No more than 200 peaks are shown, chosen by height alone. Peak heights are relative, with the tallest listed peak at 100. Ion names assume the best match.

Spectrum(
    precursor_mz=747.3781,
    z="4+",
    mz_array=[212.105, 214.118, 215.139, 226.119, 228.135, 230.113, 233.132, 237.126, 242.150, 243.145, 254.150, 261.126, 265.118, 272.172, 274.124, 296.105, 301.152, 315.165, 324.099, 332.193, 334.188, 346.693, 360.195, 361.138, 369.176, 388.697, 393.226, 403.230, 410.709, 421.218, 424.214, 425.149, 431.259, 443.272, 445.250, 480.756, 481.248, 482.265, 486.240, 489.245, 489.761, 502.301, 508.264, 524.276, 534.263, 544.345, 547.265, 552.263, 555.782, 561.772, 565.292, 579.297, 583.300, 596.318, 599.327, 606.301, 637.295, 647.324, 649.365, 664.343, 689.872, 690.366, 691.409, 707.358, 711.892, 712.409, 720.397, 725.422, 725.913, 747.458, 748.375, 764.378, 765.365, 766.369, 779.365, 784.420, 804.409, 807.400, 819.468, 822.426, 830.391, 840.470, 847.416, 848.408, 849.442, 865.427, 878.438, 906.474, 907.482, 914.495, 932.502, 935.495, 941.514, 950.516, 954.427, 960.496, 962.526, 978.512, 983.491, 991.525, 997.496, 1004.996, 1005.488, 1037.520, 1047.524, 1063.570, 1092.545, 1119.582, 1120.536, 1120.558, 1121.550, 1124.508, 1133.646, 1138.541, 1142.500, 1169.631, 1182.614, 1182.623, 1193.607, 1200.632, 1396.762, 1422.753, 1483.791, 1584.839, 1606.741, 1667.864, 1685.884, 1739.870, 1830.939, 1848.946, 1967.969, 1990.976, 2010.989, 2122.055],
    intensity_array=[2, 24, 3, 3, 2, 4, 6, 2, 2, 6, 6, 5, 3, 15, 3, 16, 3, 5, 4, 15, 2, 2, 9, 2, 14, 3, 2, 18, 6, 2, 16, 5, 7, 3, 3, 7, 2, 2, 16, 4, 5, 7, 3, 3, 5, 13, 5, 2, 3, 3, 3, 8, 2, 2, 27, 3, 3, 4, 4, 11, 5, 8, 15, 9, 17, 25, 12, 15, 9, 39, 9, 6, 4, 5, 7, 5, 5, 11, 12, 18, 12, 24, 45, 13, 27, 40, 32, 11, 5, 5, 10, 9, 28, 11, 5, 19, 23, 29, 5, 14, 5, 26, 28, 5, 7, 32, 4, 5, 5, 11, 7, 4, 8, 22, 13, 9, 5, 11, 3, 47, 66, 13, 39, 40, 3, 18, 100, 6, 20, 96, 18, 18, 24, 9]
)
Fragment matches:
- 332.19: y3+ +QGK
- 403.23: y4+ +A
- 502.30: y5+ +V
- 649.37: y6+ +F
- 720.40: y7+ +A
- 849.44: y8+ +E
- 962.53: y9+ +I
- 1063.57: y10+ +T
- 1200.63: y11+ +H
- 1396.76: y13+ +PV
- 1483.79: y14+ +S
- 1584.84: y15+ +T
- 1685.88: y16+ +T
- 1848.95: y17+ +Y
- 1005.00: y18++ +C[+57.0215]
- 2122.06: y19+ +I
- 508.26: b5+
- 579.30: b6+ +A
- 707.36: b7+ +Q
- 764.38: b8+ +G
- 865.43: b9+ +T
- 978.51: b10+ +I
- 489.76: b10++
- 1138.54: b11+ +C[+57.0215]
- 315.17: y3-NH3+
- 1182.62: y11-H2O+
- 689.87: y13-H2O++
- 690.37: y13-NH3++
- 1667.86: y16-H2O+
- 1830.94: y17-H2O+
- 1990.98: y18-H2O+
- 847.42: b9-H2O+
- 848.41: b9-NH3+
- 424.21: b9-H2O++
- 960.50: b10-H2O+
- 480.76: b10-H2O++
- 481.25: b10-NH3++
- 1120.54: b11-H2O+
- 950.52: a10+
- 215.14: TI internal
- 265.12: YT internal
- 296.11: C[+57.0215]Y-CO internal
- 324.10: C[+57.0215]Y internal
- 334.19: PVH internal
- 421.22: SPVH internal
- 425.15: C[+57.0215]YT internal
Hits:
1) AAGK[+43.0058]HAQGTIC[+57.0215]YTTSPVHTIEAFVAQGK (highly likely)
Modified residues: carbamylation on K4 and carbamidomethylation on C11
Chemical formula: C130H204N38O41S
Precursor error: +2.2 ppm
Share of listed intensity explained: 54%
Bond coverage: 20 of 27
Precursor neutral mass: 2985.483 Da
Stretches of unproven order: A1-H5, P16-V17, Q26-K28

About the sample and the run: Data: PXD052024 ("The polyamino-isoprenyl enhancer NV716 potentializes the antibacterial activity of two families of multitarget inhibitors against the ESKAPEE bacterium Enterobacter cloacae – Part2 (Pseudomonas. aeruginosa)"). The sample was obtained from Pseudomonas aeruginosa BWHPSA046. The sample: strain: PAO1; material: total cell lysate; extract: streptavidin enrichment of desthiobiotin-clicked proteins. Digestion was done with trypsin. Measured on Q Exactive Plus. Processing: isotope clusters collapsed and converted to charge 1; other peaks left as measured.